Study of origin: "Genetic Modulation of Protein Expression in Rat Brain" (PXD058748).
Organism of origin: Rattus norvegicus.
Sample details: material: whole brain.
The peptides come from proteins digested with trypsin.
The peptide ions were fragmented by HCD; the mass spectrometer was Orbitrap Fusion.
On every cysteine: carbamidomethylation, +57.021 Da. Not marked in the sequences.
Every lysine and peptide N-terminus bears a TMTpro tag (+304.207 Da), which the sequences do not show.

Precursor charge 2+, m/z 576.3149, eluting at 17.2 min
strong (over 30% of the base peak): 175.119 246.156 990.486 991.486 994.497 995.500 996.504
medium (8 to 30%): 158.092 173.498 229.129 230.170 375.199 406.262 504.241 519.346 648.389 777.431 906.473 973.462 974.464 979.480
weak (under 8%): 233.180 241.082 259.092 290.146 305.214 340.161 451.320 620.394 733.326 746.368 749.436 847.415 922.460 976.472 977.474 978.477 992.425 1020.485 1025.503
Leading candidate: TLEEEAR (prob. 98%)
Elemental formula: C42[13C]7H83N11[15N]2O18
Calculated mass: 1150.6155 Da
Precursor error: -0.2 ppm
Intensity explained: 51%
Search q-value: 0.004
Neutral mass: 1150.615 Da
Ions assigned: 158.09: y1-NH3, 175.12: y1, 229.13: y2-NH3, 241.08: internal EE-H2O, 246.16: y2, 259.09: internal EE, 305.21: whole tag, 375.20: y3, 406.26: b1, 504.24: y4, 519.35: b2, 620.39: a3, 648.39: b3, 746.37: y6, 749.44: a4, 777.43: b4, 906.47: b5